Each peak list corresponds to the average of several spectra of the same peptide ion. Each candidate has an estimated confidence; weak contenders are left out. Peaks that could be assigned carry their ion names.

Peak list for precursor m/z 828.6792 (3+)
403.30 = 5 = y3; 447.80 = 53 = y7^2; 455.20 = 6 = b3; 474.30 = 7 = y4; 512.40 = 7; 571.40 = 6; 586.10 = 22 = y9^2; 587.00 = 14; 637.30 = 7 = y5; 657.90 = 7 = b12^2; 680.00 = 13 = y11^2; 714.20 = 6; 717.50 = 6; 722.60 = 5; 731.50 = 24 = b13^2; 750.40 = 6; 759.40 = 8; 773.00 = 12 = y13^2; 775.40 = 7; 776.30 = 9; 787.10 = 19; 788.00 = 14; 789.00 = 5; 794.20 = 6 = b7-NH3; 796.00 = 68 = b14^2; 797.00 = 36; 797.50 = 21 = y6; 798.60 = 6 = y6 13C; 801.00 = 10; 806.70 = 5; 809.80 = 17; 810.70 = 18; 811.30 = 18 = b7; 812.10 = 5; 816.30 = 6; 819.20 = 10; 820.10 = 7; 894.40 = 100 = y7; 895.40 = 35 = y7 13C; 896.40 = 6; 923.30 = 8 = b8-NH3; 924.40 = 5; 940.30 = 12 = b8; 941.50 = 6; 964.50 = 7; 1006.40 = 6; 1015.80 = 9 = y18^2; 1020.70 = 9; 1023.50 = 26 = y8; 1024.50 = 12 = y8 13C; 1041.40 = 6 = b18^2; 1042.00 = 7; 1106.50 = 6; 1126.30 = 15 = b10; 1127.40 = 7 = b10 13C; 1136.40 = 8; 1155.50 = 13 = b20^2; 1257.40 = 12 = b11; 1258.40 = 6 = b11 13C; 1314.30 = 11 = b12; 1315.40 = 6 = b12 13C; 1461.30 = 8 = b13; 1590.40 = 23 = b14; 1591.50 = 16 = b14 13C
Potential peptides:
#1 YQYGGNQEGEMGFEPC[+57.0215]YAEVR	99%
PTMs: carbamidomethylation on C16
Monoisotopic mass: 2483.0158 Da
Matched intensity: 68%
Bond coverage: 13 of 20
From protein: Ectonucleoside triphosphate diphosphohydrolase 5 (Entpd5, Q6P6S9)

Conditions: This sample is of Rattus norvegicus origin. Ions fragmented via CID. Fragments were measured at unit resolution, so match them within 0.5 m/z.